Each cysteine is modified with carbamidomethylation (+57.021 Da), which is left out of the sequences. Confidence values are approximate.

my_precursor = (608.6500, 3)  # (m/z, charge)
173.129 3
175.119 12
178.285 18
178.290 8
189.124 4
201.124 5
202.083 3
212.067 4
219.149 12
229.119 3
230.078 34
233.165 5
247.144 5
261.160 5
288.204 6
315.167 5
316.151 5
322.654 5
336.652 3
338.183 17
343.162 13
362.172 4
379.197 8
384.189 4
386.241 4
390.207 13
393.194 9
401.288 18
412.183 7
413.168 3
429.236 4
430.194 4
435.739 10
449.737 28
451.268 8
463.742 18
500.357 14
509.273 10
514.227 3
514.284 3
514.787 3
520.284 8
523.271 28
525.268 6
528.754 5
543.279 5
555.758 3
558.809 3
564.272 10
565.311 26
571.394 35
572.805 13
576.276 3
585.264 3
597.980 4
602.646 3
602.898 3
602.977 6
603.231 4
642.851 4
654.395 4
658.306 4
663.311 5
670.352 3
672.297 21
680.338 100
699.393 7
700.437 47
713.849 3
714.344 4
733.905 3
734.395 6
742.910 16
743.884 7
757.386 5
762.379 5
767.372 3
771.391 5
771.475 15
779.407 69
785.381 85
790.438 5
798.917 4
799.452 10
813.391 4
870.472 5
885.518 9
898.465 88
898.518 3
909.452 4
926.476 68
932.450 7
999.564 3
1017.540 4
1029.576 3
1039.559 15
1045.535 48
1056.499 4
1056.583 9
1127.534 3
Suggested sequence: DEGRDVLLFVDNIYR
Conf.: 99%
Theoretical neutral mass: 1822.9214 Da
Mass error: +3.7 ppm
Intensity explained: 66%
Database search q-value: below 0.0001
Protein: ATP synthase subunit beta (atpD, P0ABB6)
Protein's organism: Escherichia coli
Residues the ladder does not order: D1-E2, G3-V6
Fragment ions:
* 175.119 = y1
* 202.083 = internal DN-CO
* 219.149 = internal FV-CO
* 230.078 = internal DN
* 233.165 = internal LF-CO
* 247.144 = internal FV
* 261.160 = internal LF
* 336.652 = b6++
* 338.183 = y2
* 343.162 = internal DNI
* 362.172 = internal FVD
* 384.189 = b7-H2O++
* 390.207 = y6++
* 393.194 = b7++
* 449.737 = b8++
* 451.268 = y3
* 463.742 = y7++
* 520.284 = y8++
* 523.271 = b9++
* 565.311 = y4
* 572.805 = b10++
* 602.646 = precursor-H2O+++
* 602.977 = precursor-NH3+++
* 663.311 = y5-NH3
* 672.297 = b6
* 680.338 = y5
* 743.884 = b13++
* 757.386 = a7
* 762.379 = y6-NH3
* 767.372 = b7-H2O
* 779.407 = y6
* 785.381 = b7
* 790.438 = y13++
* 870.472 = a8
* 898.465 = b8
* 909.452 = y7-NH3
* 926.476 = y7
* 1017.540 = a9
* 1039.559 = y8
* 1045.535 = b9

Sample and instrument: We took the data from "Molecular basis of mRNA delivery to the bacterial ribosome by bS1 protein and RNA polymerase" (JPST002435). Sample species: Escherichia coli. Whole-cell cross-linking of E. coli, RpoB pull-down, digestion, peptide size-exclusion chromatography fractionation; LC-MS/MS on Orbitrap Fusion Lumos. Sample details: fraction: peptide SEC fraction 10. The proteins were cleaved with trypsin. Acquired on Orbitrap Fusion Lumos with HCD.